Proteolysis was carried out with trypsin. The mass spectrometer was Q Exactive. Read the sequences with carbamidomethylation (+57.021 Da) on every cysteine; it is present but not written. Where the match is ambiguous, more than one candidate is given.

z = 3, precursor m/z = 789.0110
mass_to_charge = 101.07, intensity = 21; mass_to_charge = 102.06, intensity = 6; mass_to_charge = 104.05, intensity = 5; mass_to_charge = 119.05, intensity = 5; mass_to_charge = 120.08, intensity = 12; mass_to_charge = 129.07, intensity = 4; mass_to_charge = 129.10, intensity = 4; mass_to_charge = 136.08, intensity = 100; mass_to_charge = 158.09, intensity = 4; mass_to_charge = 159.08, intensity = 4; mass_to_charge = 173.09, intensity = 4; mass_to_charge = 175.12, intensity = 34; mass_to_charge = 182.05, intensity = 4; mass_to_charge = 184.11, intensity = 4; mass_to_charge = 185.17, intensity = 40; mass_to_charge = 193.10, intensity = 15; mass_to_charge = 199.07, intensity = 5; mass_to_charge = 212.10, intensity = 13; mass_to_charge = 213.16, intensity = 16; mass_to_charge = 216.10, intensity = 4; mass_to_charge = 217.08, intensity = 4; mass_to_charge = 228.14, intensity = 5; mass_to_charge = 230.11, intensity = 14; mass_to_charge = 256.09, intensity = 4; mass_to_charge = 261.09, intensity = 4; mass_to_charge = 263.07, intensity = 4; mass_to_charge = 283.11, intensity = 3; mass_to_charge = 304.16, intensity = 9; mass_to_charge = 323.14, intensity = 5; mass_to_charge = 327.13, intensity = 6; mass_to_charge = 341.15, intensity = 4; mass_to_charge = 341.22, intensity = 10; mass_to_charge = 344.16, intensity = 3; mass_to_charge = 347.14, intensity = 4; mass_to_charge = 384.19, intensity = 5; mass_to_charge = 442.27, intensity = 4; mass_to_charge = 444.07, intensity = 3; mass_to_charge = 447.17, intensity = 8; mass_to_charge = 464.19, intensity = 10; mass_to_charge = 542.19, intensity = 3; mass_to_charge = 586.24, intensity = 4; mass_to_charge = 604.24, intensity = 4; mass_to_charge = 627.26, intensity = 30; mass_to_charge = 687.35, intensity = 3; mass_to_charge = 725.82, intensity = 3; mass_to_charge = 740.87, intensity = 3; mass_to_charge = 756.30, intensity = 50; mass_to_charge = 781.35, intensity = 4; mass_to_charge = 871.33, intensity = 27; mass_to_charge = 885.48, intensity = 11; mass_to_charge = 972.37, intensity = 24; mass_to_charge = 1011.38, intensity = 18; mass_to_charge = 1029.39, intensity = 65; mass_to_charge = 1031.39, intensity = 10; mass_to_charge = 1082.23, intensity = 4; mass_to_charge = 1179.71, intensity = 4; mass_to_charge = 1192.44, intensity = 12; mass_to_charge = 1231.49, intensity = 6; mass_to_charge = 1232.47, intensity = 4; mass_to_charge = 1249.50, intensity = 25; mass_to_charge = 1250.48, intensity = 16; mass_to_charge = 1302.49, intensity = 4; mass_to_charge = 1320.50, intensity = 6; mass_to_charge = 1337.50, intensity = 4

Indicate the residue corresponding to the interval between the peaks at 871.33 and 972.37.
Subtraction gives 101.04, which matches the residue mass of threonine (T) (101.05).

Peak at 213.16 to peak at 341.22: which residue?
The gap comes to 128.06. The residue that fits is glutamine (Q), residue mass 128.06.

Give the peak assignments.
y(1) at 175.12, y(2) at 304.16, y(3) at 464.19, y(4) at 627.26, y(5) at 756.30, y(6) at 871.33, y(7) at 972.37, y(8) at 1029.39, b(2) at 213.16, b(3) at 341.22, b(4) at 442.27, b(6) at 687.35, y(1)-NH3 at 158.09, y(3)-NH3 at 447.17, y(8)-H2O at 1011.38, a(2) at 185.17, int(AG) at 129.07, int(GT) at 159.08, int(TA) at 173.09, int(TD-H2O) at 199.07, int(QT-H2O) at 212.10, int(TN) at 216.10, int(TD) at 217.08, int(VQ) at 228.14, int(QT) at 230.11, int(ME) at 261.09, int(TNM) at 347.14, immonium Q at 101.07, immonium E at 102.06, immonium M at 104.05, immonium Y at 136.08

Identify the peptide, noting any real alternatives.
LVQTNMEQTAGYGTDEYCER
Confidence in the match: high
Could also be: none

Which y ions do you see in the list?
y1, y2, y3, y4, y5, y6, y7 and y8.

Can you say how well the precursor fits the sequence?
Against the calculated m/z of 789.0072, the error is +4.8 ppm.

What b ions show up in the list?
b2, b3, b4 and b6.

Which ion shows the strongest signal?
Assignment for m/z 136.08: immonium Y, i.e. the immonium ion of tyrosine.